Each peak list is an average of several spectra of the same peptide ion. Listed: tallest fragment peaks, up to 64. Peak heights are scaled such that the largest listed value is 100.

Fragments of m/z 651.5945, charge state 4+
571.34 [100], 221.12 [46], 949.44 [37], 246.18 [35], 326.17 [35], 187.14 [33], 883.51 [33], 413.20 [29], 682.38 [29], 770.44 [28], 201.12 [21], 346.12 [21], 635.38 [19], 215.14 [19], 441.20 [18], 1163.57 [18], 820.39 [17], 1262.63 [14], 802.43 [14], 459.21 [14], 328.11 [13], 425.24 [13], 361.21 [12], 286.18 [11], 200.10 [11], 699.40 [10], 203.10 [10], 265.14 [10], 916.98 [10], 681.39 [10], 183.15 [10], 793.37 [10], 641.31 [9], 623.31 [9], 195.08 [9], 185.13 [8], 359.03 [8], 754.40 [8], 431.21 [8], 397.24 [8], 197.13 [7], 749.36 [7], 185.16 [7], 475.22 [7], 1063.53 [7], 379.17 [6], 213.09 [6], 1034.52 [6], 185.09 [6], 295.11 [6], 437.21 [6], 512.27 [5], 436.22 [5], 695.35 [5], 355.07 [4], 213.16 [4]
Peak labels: 246.18: y2; 361.21: y3; 571.34: y5; 286.18: y5²⁺; 699.40: y6; 770.44: y7; 346.12: b3; 459.21: b4; 681.39: y6-H2O; 682.38: y6-NH3; 213.09: b2-H2O; 328.11: b3-H2O; 441.20: b4-H2O; 641.31: b6-H2O; 754.40: b7-H2O; 203.10: a2; 431.21: a4; 185.13: int(LA); 185.16: int(IV-CO); 187.14: int(TL-CO); 197.13: int(TL-H2O); 200.10: int(AQ); 201.12: int(VT); 213.16: int(IV); 215.14: int(TL); 326.17: int(PLD); 425.24: int(PLDV)
Top candidate: ETDIVTLPIQHDSAAELAQPLDVK
Certainty: 0.90
Mods: none
Chemical formula: C114H187N29O40
Calculated monoisotopic mass: 2602.3490 Da
Source protein: Respiratory nitrate reductase 1 alpha chain (narG, P09152)
Stretches of unproven order: E1-D3, V5-L17, P20-L21, V23-K24

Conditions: Species: Escherichia coli. The experiment used HCD for fragmentation.